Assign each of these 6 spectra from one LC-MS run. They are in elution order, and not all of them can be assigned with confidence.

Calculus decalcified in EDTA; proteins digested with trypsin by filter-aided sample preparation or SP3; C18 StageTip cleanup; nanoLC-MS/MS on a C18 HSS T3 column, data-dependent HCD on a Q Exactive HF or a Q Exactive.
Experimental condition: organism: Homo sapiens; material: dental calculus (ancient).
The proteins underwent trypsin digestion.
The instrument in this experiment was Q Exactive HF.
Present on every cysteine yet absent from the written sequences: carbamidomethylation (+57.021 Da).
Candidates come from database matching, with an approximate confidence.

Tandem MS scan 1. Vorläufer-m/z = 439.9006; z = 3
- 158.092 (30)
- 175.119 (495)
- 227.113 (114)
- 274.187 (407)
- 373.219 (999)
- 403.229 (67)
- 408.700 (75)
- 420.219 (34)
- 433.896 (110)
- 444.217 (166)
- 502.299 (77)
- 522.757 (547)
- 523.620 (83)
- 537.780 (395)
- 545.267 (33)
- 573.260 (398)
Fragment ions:
mz,ion
175.119,y1
274.187,y2
403.229,y3
502.299,y4
373.219,y6^2+
537.780,y9^2+
158.092,b3^2+
444.217,b4
573.260,b5
408.700,b7^2+
522.757,b9^2+
227.113,b2-17
545.267,a5
433.896,parent-18^3+
Possible sequences:
- SRAEESRVQ[Deamidated]VR: 99%
Elemental formula: C52H92N20O20 | Theoretical neutral mass: 1316.6797 Da | Cleavages seen: 8 of 10

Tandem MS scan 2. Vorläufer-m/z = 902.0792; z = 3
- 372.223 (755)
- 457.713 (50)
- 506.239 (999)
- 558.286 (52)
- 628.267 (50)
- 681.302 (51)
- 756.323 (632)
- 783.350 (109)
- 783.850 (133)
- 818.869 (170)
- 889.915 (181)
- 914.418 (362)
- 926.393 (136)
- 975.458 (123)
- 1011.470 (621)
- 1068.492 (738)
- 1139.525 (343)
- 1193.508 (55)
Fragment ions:
mz,ion
1068.492,y9
1139.525,y10
372.223,y3-17
Possible sequences:
- AEILGN[Deamidated]WN[Deamidated]M[Oxidation]FVGSQATNYGEDLTR: 25%
- AEILGNWN[Deamidated]M[Oxidation]FVGSQ[Deamidated]ATNYGEDLTR: 15%
- AEILGN[Deamidated]WNM[Oxidation]FVGSQ[Deamidated]ATNYGEDLTR: 15%
Same sequence; the site is what is uncertain.

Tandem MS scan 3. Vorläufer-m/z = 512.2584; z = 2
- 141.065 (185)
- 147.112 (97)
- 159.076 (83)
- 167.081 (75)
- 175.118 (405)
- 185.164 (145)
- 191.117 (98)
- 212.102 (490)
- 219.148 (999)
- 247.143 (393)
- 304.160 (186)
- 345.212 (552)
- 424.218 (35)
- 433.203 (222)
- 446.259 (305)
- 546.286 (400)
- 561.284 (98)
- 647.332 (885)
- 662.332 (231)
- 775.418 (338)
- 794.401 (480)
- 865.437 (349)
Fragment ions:
mz,ion
175.118,y1
304.160,y2
433.203,y3
546.286,y4
647.332,y5
794.401,y6
865.437,y7
159.076,b2
424.218,y7-18^2+
141.065,b2-18
212.102,b3-18
Possible sequences:
- GTAFTLEQ[Deamidated]R: 99%
Elemental formula: C44H70N12O16 | Theoretical neutral mass: 1022.5033 Da | Cleavages seen: 7 of 8

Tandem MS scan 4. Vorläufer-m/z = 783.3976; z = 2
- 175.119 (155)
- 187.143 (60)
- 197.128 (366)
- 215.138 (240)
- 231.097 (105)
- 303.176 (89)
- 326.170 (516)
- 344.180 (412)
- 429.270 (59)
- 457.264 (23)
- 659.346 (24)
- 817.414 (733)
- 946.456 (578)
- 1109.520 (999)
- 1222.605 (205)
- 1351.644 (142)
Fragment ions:
mz,ion
175.119,y1
303.176,y2
659.346,y5
817.414,y7
946.456,y8
1109.520,y9
1222.605,y10
1351.644,y11
215.138,b2
344.180,b3
457.264,b4
197.128,b2-18
326.170,b3-18
187.143,a2
429.270,a4
231.097,int. TQ[Deamidated]
Possible sequences:
- ITQ[Deamidated]IYEGTN[Deamidated]QIQR: 50%
- ITQ[Deamidated]IYEGTNQ[Deamidated]IQR: 40%
Same sequence; the site is what is uncertain.

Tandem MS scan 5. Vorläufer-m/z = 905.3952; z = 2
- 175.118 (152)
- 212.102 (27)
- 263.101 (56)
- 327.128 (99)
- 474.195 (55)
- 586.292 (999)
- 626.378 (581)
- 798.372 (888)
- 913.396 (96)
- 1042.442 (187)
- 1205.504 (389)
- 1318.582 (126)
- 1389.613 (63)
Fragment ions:
mz,ion
586.292,y5
798.372,y7
913.396,y8
1042.442,y9
1205.504,y10
1318.582,y11
1389.613,y12
263.101,b2
474.195,b5-18
Possible sequences:
- FDGTALYEDPDPQRGE: 99%
Elemental formula: C78H112N20O30 | Theoretical neutral mass: 1808.7853 Da | Cleavages seen: 8 of 15

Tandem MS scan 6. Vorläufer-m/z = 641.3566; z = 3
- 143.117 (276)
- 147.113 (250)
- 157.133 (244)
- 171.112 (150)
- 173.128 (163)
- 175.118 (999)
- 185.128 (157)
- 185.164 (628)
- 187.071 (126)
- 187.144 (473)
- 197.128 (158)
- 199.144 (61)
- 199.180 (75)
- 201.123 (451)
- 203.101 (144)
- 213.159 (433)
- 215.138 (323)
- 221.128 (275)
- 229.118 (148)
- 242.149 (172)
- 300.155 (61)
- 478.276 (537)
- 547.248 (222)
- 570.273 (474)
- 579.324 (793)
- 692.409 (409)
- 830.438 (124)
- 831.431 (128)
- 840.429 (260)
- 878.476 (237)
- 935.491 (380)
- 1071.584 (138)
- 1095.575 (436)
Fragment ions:
mz,ion
175.118,y1
478.276,y4
579.324,y5
692.409,y6
878.476,y8
935.491,y9
203.101,b2
300.155,int. VEA
Possible sequences:
- TTVGKVVEATGGELTGFVR at M+1: 90%
Elemental formula: C84H141N23O28 | Theoretical neutral mass: 1920.0316 Da | Cleavages seen: 7 of 18